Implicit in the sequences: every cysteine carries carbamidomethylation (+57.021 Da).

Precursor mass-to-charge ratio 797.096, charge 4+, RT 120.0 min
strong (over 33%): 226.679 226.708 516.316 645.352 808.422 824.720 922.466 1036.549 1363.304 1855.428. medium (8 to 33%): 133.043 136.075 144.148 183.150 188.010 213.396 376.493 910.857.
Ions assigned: y(4) 516.32 | y(5) +E 645.35 | y(6) +Y 808.42 | y(7) +N 922.47 | C(cam) immonium 133.04 | Y immonium 136.08
Suggested sequence: M[+15.9949]TEEEVEM[+15.9949]LVAGHEDSNGCINYEELVR
Certainty: tentative, 60%
Measured neutral mass: 3184.355 Da

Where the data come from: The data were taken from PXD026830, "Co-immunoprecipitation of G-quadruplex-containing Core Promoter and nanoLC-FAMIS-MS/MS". The material is from Homo sapiens. Sample details: strain: HEK293T; material: nuclear extract; extract: pull-down with biotinylated G4-containing core promoter DNA; treatment: TMPyP4; dose: 20 µM. The digest was prepared with trypsin. Recorded with HCD fragmentation (instrument: Orbitrap Exploris 480).